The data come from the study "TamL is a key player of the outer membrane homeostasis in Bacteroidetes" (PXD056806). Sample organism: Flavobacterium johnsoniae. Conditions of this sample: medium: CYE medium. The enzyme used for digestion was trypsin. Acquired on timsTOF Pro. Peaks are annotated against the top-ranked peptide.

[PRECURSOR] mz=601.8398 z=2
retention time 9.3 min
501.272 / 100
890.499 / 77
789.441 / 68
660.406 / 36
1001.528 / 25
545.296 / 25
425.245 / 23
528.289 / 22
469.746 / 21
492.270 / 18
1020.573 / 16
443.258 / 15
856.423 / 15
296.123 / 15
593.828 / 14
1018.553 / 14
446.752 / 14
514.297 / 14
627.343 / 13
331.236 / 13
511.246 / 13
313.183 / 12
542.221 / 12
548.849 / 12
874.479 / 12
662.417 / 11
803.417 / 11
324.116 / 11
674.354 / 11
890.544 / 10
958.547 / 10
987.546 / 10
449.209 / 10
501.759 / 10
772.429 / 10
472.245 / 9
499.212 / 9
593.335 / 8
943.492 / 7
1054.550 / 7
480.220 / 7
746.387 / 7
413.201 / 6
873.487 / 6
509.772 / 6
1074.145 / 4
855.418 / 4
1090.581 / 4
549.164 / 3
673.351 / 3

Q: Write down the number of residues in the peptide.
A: 11 residues in total.

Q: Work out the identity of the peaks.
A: 331.24 -> y3 | 660.41 -> y6 | 789.44 -> y7 | 890.50 -> y8 | 1018.55 -> y9 | 509.77 -> y9²⁺ | 545.30 -> y10²⁺ | 313.18 -> b3 | 772.43 -> y7-NH3 | 1001.53 -> y9-NH3 | 501.27 -> y9-NH3²⁺ | 855.42 -> b8-NH3 | 593.34 -> prec-NH3²⁺ | 443.26 -> internal SNKL

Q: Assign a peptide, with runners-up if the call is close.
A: IAQTESNKLAK
How sure: 0.99

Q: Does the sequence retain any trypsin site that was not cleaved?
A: It contains 1, located after K8.

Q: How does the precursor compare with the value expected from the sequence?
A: Calculation gives m/z 601.8406, hence an error of -1.3 ppm.

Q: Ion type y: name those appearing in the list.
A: y3, y6, y7, y8, y9 and y10.

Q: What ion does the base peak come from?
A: m/z 501.272 is labelled y9-NH3²⁺, which refers to the last 9 residues (QTESNKLAK), charge 2+ after loss of ammonia.